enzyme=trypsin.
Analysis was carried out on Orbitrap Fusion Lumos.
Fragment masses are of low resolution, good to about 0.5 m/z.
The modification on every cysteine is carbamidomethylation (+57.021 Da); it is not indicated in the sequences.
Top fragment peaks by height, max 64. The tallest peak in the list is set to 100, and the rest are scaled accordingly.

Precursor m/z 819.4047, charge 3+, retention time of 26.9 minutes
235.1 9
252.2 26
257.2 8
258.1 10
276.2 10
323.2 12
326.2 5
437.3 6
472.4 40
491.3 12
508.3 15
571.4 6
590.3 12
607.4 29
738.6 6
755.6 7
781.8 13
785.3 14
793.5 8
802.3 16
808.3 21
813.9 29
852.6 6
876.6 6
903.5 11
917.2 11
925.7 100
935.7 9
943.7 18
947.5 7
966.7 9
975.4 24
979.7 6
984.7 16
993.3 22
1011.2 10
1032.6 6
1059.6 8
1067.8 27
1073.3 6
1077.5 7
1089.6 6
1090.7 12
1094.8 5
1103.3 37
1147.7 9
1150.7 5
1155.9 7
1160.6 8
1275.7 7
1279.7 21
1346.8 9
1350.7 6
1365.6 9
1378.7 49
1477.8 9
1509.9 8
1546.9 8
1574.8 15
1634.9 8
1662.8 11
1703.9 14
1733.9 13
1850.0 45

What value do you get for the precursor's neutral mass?
2455.192 Da [(m/z − 1.00728) × 3].

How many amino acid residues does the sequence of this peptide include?
Residue count: 21.

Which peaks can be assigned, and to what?
- 276.2: y2
- 472.4: y4
- 571.4: y5
- 984.7: y8
- 1147.7: y9
- 1275.7: y10
- 1346.8: y11
- 1509.9: y12
- 755.6: y12(2+)
- 1850.0: y15
- 925.7: y15(2+)
- 975.4: y16(2+)
- 1067.8: y18(2+)
- 1103.3: y19(2+)
- 781.8: y20(3+)
- 252.2: b2
- 323.2: b3
- 437.3: b4
- 508.3: b5
- 607.4: b6
- 947.5: b9
- 943.7: b16(2+)
- 993.3: b17(2+)
- 1155.9: b20(2+)
- 258.1: y2-18
- 235.1: b2-17
- 491.3: b5-17
- 590.3: b6-17
- 1032.6: b18-18(2+)

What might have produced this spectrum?
* NHANAVPNEYAQYRQEVPVEK (99%)

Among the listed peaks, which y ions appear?
y2, y4, y5, y8, y9, y10, y11, y12, y15, y16, y18, y19 and y20.

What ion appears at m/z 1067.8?
What appears at m/z 1067.8 is y18(2+), namely the last 18 residues (NAVPNEYAQYRQEVPVEK), charge 2+.

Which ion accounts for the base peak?
For m/z 925.7, the assignment is y15(2+): the last 15 residues (PNEYAQYRQEVPVEK), charge 2+.

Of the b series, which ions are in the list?
b2, b3, b4, b5, b6, b9, b16, b17 and b20.